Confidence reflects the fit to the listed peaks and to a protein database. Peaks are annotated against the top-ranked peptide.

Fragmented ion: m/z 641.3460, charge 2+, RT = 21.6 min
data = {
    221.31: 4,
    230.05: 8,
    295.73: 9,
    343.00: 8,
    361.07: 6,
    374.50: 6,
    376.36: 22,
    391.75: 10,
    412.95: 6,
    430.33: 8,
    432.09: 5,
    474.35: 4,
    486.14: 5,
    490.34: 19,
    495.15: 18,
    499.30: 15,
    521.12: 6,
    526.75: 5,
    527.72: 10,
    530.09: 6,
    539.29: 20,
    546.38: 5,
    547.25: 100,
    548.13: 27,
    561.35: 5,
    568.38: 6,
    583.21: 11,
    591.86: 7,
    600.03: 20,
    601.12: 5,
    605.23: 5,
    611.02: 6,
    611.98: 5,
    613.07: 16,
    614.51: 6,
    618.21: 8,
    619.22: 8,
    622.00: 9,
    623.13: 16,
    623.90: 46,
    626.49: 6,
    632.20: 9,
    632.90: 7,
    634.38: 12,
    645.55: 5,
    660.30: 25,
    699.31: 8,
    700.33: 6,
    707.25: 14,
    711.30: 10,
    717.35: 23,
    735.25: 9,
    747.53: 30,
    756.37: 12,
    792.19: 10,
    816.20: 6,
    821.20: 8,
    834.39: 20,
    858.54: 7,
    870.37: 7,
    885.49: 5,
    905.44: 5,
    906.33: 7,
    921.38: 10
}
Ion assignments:
ion	m/z
y1	376.36
y2	490.34
y3	547.25
y4	660.30
y5	747.53
y6	834.39
y7	921.38
y10^2+	591.86
b4	361.07
b7	622.00
b8	735.25
b9	792.19
b10	906.33
b4-H2O	343.00
b8-H2O	717.35
precursor-H2O^2+	632.20
y3 isotope	548.13
Interpretation: VSSSSSSLGNK[TMT6plex] - 99%
Modified residues: a TMT 6/10/11-plex tag on K11
Molecular formula: C49[13C]4H93N14[15N]O21
Mass error: -0.0 ppm
Bond coverage: 8 of 10
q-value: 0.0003
Measured neutral mass: 1280.677 Da
Stretches of unproven order: none

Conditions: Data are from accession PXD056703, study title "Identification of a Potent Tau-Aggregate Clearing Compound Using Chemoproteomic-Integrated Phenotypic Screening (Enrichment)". Sample source (organism): Homo sapiens. Chemoproteomic target identification for a tau-aggregate clearing compound: SH-SY5Y cells were treated with photoaffinity/alkyne probe compounds with or without excess competitor compound, and probe-labelled proteins were enriched and quantified by TMT multiplexing. The study aims to find the protein targets (e.g. ER thioredoxin-domain proteins) that mediate tau aggregate clearance. Experimental condition: strain: SH-SY5Y; material: cell lysate; extract: streptavidin enrichment of probe-labelled proteins. The digestion used trypsin. The instrument in this experiment was Orbitrap Fusion Lumos; ions were fragmented by CID. Fragment masses are of low resolution, good to about 0.5 m/z.